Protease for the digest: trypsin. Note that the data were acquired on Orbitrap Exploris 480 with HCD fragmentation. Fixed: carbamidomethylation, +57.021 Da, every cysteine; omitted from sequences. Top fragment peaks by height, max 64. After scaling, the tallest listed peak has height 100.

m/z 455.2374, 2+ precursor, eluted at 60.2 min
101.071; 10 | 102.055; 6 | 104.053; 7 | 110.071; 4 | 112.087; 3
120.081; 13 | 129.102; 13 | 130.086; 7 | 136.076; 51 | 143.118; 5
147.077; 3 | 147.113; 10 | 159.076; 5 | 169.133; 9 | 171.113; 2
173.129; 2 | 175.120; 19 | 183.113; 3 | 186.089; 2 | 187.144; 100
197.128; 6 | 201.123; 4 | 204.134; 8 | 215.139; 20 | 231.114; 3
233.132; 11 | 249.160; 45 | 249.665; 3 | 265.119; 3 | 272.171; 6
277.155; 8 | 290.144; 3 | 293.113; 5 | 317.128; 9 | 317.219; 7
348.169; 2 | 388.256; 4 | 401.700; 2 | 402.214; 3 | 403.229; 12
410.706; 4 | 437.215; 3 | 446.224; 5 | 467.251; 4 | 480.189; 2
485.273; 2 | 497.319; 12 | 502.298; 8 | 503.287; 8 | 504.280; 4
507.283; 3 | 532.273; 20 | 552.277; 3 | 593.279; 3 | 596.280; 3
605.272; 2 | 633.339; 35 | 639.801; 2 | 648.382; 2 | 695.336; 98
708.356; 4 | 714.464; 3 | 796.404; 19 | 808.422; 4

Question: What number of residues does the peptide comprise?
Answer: Number of residues: 7.

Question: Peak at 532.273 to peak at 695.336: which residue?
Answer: The residue matching the gap of 163.063 is tyrosine (Y), residue mass 163.063.

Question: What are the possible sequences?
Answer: TLYELDR [almost certain, 99%]

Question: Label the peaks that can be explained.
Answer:
y1 +R	175.12
y2 +D	290.14
y3 +L	403.23
y4 +E	532.27
y5 +Y	695.34
y5^2	348.17
y6 +L	808.42
b2 +TL	215.14
b2-H2O	197.13
a2	187.14
p-H2O^2	446.22
internal YE-CO	265.12
internal YE	293.11
E immonium	102.06
R-NH3 immonium	112.09
Y immonium	136.08
Likely interfering peptide: LYMNAIGK (2+), giving y1 147.11, y2 204.13, b2 277.16, y3 317.22, y4 388.26, y5 502.30, b5 593.28, y6 633.34, y7 796.40